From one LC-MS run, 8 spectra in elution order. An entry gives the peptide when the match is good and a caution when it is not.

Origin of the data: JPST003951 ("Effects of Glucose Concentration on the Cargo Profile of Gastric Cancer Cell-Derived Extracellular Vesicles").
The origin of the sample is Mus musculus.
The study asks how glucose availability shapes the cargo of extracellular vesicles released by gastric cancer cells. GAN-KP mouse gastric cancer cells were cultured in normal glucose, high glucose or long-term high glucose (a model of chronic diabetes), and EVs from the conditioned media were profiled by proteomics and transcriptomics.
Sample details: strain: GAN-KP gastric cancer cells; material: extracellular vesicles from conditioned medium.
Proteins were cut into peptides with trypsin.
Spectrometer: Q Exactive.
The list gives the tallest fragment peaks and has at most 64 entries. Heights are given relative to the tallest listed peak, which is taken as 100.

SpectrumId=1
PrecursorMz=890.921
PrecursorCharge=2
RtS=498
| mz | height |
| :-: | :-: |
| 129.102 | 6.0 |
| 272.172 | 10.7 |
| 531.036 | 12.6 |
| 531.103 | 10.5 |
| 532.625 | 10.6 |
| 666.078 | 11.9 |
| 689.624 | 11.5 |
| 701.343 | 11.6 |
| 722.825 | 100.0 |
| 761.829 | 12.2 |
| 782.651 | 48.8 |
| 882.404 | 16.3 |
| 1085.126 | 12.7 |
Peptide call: KPSSSVDQQGFQC[Carbamidomethyl]GQK 0.60; or none of these 0.40
Precursor neutral mass: 1779.827 Da
Interpreted peaks:
129.102	y1-H2O
701.343	b7
882.404	parent-NH3++

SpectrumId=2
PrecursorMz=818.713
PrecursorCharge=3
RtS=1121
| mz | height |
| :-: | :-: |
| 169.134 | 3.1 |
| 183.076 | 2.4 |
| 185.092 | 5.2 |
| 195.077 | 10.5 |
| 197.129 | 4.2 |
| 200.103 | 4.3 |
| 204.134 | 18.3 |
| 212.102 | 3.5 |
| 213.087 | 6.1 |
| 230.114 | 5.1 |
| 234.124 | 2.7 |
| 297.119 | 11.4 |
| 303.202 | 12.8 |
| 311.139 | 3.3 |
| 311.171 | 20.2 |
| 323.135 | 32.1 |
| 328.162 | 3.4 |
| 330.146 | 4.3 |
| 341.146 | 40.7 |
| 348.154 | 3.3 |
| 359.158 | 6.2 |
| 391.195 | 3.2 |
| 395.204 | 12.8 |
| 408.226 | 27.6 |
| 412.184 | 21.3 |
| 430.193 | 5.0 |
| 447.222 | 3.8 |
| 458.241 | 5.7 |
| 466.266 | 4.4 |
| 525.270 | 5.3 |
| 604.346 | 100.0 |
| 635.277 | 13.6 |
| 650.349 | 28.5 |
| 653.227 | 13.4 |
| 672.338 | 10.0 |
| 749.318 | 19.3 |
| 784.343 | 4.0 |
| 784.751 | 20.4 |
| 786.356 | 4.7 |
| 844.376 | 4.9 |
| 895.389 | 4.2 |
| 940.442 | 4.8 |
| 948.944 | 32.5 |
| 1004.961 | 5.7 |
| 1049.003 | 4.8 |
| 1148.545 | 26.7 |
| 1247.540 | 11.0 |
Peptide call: ETQAQPLDGDHNPGSQEPSYVGK 0.90
Mods: none; Elemental formula: C103H156N30O40; Bond coverage: 9 of 22; Precursor neutral mass: 2453.117 Da
Interpreted peaks:
204.134	y2
213.087	b2-H2O
303.202	y3
328.162	QAQ internal
330.146	PSY-H2O internal
341.146	b3-H2O
348.154	PSY internal
359.158	b3
412.184	b4-H2O
430.193	b4
447.222	PSYV internal
466.266	y4
635.277	PLDGDH internal
650.349	y6
786.356	y15++
940.442	b9
948.944	y18++

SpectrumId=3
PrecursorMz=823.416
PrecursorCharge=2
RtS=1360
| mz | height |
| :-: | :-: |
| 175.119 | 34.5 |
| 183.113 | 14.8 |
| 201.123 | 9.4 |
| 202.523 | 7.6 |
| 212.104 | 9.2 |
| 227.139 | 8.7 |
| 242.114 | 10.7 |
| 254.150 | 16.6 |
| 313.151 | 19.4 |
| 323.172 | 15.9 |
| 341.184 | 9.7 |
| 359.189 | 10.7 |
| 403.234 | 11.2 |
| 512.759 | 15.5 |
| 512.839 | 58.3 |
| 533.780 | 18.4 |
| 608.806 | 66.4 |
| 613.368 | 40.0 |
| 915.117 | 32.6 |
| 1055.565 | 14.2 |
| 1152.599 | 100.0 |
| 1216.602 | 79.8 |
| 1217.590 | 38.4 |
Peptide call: VTASAPSGM[Oxidation]SQPLLDR 0.90
Mods: oxidation on M9; Elemental formula: C68H116N20O25S; Bond coverage: 6 of 15; Precursor neutral mass: 1644.817 Da
Interpreted peaks:
175.119	y1
183.113	b2-H2O
201.123	b2
242.114	PSG internal
254.150	b3-H2O
313.151	SQP internal
341.184	b4-H2O
359.189	b4
403.234	y3
608.806	y11++
613.368	y5
1152.599	y11-CH4SO
1216.602	y11

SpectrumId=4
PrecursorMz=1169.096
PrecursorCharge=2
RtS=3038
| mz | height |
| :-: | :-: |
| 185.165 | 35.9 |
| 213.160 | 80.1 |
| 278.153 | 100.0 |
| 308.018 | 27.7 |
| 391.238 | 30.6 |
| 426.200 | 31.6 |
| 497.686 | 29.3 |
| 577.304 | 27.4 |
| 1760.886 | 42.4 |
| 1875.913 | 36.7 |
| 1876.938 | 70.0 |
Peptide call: VLVSLSAAGRDEGNYLDDALMK 0.60; or none of these 0.40
Precursor neutral mass: 2336.177 Da
Interpreted peaks:
185.165	a2
213.160	b2
278.153	y2
391.238	y3
577.304	y5
1760.886	b17
1875.913	b18

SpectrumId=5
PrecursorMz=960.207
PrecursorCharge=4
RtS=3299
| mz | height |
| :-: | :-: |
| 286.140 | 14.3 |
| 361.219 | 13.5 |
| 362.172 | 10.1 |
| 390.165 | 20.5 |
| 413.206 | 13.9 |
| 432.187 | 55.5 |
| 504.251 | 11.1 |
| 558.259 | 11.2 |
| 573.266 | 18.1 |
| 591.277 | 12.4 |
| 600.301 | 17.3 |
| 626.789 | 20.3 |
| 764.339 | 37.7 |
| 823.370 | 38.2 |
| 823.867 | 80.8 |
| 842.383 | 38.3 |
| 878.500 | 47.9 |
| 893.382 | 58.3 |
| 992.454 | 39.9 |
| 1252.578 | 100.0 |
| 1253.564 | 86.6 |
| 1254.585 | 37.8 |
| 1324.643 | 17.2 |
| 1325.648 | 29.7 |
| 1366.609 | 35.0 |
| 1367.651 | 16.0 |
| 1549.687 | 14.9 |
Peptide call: VADAFSPASVDNQLNAQLAAGNPGYNPYVEC[Carbamidomethyl]QDSVR 0.90
Mods: carbamidomethylation on C31; Elemental formula: C164H249N47O58S; Bond coverage: 10 of 35; Precursor neutral mass: 3836.799 Da
Interpreted peaks:
286.140	b3
361.219	y3
432.187	NPGY internal
504.251	b5
573.266	b6-H2O
591.277	b6
626.789	y10++
764.339	y6
842.383	y14++
893.382	y7
992.454	y8
1252.578	y10
1366.609	y11

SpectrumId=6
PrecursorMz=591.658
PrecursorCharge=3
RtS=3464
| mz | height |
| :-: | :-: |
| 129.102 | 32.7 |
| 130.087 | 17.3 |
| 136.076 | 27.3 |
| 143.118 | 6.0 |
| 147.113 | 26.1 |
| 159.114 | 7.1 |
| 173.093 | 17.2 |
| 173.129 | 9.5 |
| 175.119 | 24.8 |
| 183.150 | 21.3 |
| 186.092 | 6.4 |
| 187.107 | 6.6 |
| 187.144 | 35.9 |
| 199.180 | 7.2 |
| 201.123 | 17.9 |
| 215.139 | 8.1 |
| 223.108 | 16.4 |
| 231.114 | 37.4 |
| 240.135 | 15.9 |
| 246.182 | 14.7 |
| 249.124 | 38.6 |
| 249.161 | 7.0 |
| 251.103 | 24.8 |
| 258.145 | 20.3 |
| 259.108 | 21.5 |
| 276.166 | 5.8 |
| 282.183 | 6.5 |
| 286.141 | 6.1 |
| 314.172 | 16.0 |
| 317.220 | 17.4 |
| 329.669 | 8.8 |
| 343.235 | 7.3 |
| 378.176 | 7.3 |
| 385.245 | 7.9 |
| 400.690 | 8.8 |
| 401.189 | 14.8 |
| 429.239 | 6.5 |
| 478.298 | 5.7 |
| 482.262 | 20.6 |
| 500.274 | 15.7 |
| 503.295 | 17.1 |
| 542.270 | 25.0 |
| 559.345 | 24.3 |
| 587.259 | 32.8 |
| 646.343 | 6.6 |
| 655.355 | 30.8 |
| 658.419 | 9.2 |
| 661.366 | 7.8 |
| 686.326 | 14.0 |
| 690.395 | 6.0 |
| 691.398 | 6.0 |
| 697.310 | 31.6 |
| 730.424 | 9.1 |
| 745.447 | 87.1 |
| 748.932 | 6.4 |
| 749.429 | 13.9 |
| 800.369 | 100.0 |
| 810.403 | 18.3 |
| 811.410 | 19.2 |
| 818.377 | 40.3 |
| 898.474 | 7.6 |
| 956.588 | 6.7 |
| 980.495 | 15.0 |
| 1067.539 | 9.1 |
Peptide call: EFGDRVNPLSVLEAVK 0.99
Mods: none; Elemental formula: C79H129N21O25; Bond coverage: 8 of 15; Precursor neutral mass: 1771.952 Da
Interpreted peaks:
129.102	y1-H2O
130.087	y1-NH3
147.113	y1
159.114	y3++
173.129	LS-CO internal
187.107	SV internal
201.123	LS internal
246.182	y2
249.124	a2
259.108	b2-H2O
314.172	LEA internal
317.220	y3
400.690	b7-H2O++
429.239	y4-NH3
478.298	y9++
559.345	y5
587.259	b5-H2O
655.355	b12-H2O++
658.419	y6
686.326	b6-H2O
745.447	y7
748.932	y14++
800.369	b7-H2O
818.377	b7

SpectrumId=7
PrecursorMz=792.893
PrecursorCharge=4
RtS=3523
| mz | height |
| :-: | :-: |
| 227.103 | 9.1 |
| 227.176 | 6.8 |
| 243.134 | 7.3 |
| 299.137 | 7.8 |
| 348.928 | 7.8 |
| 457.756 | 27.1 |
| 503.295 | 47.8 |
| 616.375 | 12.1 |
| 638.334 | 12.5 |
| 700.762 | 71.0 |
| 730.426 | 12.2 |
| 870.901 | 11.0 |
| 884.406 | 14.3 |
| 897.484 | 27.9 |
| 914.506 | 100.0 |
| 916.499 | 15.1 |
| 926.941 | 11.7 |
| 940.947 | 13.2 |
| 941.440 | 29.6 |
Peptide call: SKNYEFMWNPHLGYILTC[Carbamidomethyl]PSNLGTGLR 0.60; or none of these 0.40
Precursor neutral mass: 3167.543 Da
Interpreted peaks:
227.176	IL internal
299.137	PSN internal
457.756	y9++
503.295	y5
616.375	y6
730.426	y7
884.406	b14++
897.484	y9-NH3
914.506	y9
940.947	b15++
941.440	b15++ 13C

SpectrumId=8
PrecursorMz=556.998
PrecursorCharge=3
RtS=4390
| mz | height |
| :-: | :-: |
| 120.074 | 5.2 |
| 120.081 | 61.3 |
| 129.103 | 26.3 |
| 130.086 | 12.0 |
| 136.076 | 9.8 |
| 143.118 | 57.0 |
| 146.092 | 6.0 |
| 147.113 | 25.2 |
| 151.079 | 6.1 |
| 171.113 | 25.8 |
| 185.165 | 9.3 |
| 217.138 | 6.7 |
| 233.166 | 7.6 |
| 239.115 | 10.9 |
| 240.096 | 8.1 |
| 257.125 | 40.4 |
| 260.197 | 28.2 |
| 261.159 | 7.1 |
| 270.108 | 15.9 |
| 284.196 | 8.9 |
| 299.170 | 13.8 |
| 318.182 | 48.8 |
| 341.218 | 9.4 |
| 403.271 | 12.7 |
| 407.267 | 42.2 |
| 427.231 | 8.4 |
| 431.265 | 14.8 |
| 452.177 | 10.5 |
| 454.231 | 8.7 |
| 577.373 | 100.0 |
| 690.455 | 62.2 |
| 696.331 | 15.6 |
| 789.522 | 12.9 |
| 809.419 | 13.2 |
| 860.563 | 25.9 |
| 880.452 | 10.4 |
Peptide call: AVQQPDGLAVLGIFLK 0.99
Mods: none; Elemental formula: C78H129N19O21; Bond coverage: 11 of 15; Precursor neutral mass: 1667.972 Da
Interpreted peaks:
120.081	immonium F
129.103	y1-H2O
130.086	y1-NH3
143.118	a2
147.113	y1
171.113	b2
233.166	IF-CO internal
257.125	QQ internal
260.197	y2
261.159	IF internal
270.108	PDG internal
284.196	LAV internal
299.170	b3
318.182	GIF internal
341.218	GLAV internal
407.267	y3
427.231	b4
431.265	LGIF internal
454.231	PDGLA internal
577.373	y5
690.455	y6
696.331	b7
789.522	y7
809.419	b8
860.563	y8
880.452	b9